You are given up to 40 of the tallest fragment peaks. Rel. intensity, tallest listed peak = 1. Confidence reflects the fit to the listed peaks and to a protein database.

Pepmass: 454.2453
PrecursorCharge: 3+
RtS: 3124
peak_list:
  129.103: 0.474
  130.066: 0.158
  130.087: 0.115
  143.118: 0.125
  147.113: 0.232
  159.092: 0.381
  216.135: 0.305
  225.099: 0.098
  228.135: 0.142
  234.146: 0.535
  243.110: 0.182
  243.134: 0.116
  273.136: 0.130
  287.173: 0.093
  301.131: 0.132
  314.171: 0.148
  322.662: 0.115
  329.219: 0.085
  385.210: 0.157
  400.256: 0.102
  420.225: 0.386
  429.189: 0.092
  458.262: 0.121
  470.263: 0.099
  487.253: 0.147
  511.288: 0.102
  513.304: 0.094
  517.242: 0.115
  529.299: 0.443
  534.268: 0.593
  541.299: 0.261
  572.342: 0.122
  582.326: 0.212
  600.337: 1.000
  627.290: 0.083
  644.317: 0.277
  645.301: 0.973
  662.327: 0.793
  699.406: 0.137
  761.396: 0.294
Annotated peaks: y1-H2O (129.103), y1-NH3 (130.087), y1 (147.113), imm(W) (159.092), b2 (216.135), internal VQ (228.135), y2 (234.146), internal QN (243.110), internal IE (243.134), internal NW-CO (273.136), internal NW (301.131), internal IEA (314.171), y5-H2O^2+ (322.662), b3 (329.219), internal IEAA (385.210), y3 (420.225), internal QNW (429.189), b4 (458.262), b5-H2O (511.288), y4-NH3 (517.242), b5 (529.299), y4 (534.268), a6 (572.342), b6-H2O (582.326), b6 (600.337), y5-H2O (644.317), y5-NH3 (645.301), y5 (662.327), b7 (699.406), y6 (761.396)
Hits:
#1 SKIEAAVQNWSK (high, 99%)
Modifications: none | Formula: C60H97N17O19 | Precursor mass error: -0.4 ppm | Bonds covered: 10 of 11 | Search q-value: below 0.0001 | From protein: Sucrose-phosphate synthase 1 (SPS1, Q94BT0) | Protein positions: 727-738 | Organism: Arabidopsis thaliana

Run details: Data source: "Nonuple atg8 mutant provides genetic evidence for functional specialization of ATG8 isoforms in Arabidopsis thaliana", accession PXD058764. organism=Arabidopsis thaliana. Experimental condition: strain: Col-0; material: seedlings, 7-day-old; extract: streptavidin pull-down of biotinylated proteins, on-bead trypsin digest. Proteolytic enzyme: trypsin. Spectra from Orbitrap Exploris 480, fragmentation method HCD.